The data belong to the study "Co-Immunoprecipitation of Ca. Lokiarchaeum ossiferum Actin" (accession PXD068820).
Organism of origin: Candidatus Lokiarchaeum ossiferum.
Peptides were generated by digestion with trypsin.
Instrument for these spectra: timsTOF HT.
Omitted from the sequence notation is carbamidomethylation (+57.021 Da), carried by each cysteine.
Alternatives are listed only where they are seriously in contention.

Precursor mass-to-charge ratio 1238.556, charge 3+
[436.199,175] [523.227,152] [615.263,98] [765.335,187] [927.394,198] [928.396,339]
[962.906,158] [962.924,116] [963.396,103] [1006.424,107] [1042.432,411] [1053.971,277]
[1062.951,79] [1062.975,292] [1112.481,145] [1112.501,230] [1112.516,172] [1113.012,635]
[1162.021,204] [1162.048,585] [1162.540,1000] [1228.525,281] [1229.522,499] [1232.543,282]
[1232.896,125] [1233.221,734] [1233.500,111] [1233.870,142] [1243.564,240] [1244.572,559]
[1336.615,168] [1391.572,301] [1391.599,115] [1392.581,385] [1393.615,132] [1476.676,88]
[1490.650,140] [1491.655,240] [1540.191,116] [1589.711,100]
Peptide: MYFLTAHHCGM(ox)GTASTAASIVVYWNYQNSTCR (prob. 70%) / M(ox)YFLTAHHCGMGTASTAASIVVYWNYQNSTCR (prob. 20%)
Localization is not certain.
Protein: Protease 1 (P15636)
Protein's organism: Achromobacter lyticus
Annotation for the leading candidate: {"y3": 436.199, "y4": 523.227, "y6": 765.335, "y7": 928.396, "y8": 1042.432, "y9": 1228.525, "y10": 1391.572, "y11": 1490.650, "y12": 1589.711, "b17^2": 927.394, "b18^2": 962.906, "b19^2": 1006.424, "b20^2": 1062.975, "b21^2": 1112.501, "b22^2": 1162.048, "b23^2": 1243.564, "b24^2": 1336.615, "b25^2": 1393.615, "b20-18^2": 1053.971, "precursor-18^3": 1232.543, "precursor-17^3": 1232.896, "b22^2 13C": 1162.540, "y10 13C": 1392.581, "y11 13C": 1491.655}